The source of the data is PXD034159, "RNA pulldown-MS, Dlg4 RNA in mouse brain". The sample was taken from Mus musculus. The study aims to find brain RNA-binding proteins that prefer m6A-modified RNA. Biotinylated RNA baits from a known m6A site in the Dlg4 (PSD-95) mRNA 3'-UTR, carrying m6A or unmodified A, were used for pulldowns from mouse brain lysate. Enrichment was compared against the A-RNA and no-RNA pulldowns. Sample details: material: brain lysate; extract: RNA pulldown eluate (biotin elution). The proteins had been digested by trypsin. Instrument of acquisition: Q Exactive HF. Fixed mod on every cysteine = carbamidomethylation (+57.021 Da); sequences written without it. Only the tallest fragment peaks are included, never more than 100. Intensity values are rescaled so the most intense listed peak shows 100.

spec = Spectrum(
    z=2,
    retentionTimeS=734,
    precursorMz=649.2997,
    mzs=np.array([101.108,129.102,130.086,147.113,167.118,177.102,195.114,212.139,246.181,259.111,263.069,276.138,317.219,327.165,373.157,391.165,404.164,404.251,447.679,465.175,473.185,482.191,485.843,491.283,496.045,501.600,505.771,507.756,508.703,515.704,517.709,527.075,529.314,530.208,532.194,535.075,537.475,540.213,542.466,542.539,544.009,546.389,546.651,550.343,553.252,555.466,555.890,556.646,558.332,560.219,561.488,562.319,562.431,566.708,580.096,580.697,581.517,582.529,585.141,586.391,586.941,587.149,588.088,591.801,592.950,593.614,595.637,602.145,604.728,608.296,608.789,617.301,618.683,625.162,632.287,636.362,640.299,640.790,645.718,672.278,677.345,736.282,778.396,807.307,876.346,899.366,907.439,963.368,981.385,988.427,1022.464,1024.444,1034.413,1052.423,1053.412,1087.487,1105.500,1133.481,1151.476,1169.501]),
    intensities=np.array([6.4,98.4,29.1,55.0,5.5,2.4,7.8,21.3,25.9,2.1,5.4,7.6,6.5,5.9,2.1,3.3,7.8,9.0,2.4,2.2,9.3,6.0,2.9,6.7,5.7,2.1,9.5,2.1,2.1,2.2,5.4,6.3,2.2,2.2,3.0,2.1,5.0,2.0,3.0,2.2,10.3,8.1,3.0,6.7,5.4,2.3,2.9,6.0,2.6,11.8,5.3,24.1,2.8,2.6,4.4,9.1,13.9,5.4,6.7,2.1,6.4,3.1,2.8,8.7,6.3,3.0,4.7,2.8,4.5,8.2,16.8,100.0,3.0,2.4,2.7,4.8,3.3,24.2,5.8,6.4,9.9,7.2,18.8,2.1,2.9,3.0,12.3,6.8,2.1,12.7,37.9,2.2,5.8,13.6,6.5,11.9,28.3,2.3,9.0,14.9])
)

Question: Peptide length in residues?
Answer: Residue count: 12.

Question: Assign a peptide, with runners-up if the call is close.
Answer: KM(+15.99)DETDASSAVK
Match probability: 99%

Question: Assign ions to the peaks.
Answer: {"a1": 101.108, "y1-18": 129.102, "y1-17": 130.086, "y1": 147.113, "b2-64": 212.139, "y2": 246.181, "b2-17": 259.111, "b2": 276.138, "y3": 317.219, "b3-64": 327.165, "b3-18": 373.157, "b3": 391.165, "b7^2": 404.164, "y4": 404.251, "b8^2": 447.679, "b9-18^2": 482.191, "y5": 491.283, "b10-18^2": 517.709, "y6": 562.319, "precursor-64^2": 617.301, "precursor-18^2": 640.299, "precursor-17^2": 640.790, "y7": 677.345, "b6": 736.282, "y8": 778.396, "b8-18": 876.346, "y9": 907.439, "b9-18": 963.368, "b9": 981.385, "b10-64": 988.427, "y10": 1022.464, "b10-18": 1034.413, "b10": 1052.423, "b11-64": 1087.487, "y11-64": 1105.500, "b11-18": 1133.481, "y11": 1169.501}